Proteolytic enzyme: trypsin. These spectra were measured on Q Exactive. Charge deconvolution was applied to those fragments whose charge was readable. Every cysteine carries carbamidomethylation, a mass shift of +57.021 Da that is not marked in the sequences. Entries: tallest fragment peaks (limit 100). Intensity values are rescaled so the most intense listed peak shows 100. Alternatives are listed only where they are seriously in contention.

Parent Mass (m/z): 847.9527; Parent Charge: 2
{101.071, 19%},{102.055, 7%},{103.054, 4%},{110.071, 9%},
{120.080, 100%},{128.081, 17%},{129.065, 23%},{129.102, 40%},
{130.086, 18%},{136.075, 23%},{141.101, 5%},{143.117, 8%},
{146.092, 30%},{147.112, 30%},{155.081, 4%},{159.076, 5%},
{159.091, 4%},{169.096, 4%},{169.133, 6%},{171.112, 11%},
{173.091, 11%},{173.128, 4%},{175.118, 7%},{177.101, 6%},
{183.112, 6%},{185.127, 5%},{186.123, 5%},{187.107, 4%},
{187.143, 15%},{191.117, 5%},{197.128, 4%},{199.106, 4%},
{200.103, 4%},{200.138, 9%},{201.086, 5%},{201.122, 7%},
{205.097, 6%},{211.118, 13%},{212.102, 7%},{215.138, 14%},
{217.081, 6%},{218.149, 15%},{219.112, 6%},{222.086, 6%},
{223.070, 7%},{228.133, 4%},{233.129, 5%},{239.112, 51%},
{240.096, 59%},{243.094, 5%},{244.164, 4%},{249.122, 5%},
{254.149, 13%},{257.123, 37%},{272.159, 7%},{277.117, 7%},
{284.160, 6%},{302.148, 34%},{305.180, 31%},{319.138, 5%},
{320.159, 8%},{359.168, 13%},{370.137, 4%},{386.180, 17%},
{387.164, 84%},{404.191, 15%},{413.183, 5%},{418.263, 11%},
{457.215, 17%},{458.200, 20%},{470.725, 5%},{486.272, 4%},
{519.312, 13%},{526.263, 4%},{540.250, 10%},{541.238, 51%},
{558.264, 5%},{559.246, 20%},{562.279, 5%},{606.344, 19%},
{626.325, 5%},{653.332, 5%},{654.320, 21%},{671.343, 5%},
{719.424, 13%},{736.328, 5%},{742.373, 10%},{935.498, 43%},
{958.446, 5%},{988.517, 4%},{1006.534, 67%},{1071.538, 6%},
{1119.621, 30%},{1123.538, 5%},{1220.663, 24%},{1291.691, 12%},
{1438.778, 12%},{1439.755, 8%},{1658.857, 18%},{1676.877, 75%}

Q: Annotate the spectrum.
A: 101.07 -> a1, 102.06 -> immonium E, 120.08 -> immonium F, 129.10 -> y1-H2O, 130.09 -> y1-NH3, 147.11 -> y1, 155.08 -> AT-H2O internal, 159.08 -> AS internal, 173.09 -> AT internal, 185.13 -> LA internal, 187.14 -> TL-CO internal, 191.12 -> FA-CO internal, 197.13 -> TL-H2O internal, 200.14 -> y2-H2O, 201.12 -> y2-NH3, 215.14 -> TL internal, 217.08 -> SE internal, 218.15 -> y2, 219.11 -> FA internal, 239.11 -> b2-H2O, 240.10 -> b2-NH3, 254.15 -> LAS-H2O internal, 257.12 -> b2, 272.16 -> LAS internal, 302.15 -> FAT-H2O internal, 305.18 -> y3, 320.16 -> FAT internal, 386.18 -> b3-H2O, 387.16 -> b3-NH3, 404.19 -> b3, 418.26 -> y4, 457.22 -> b4-H2O, 458.20 -> b4-NH3, 519.31 -> y5, 558.26 -> b5-H2O, 559.25 -> b5-NH3, 606.34 -> y6, 671.34 -> b6-H2O, 719.42 -> y7, 935.50 -> y9, 988.52 -> y10-H2O, 1006.53 -> y10, 1071.54 -> b10-H2O, 1119.62 -> y11, 1220.66 -> y12, 1291.69 -> y13, 1438.78 -> y14

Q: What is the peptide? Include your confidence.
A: QQFATLASELSTLSAK
Assignment confidence: firm, 99%

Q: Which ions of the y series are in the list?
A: y1, y2, y3, y4, y5, y6, y7, y9, y10, y11, y12, y13 and y14.

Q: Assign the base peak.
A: The peak at m/z 120.080 is the ion immonium F, which here means the immonium ion of phenylalanine.

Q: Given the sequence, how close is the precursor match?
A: The expected m/z is 847.9516, making the error +1.3 ppm.

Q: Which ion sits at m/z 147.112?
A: The peak at m/z 147.112 is y1: the last residue (K), charge 1+.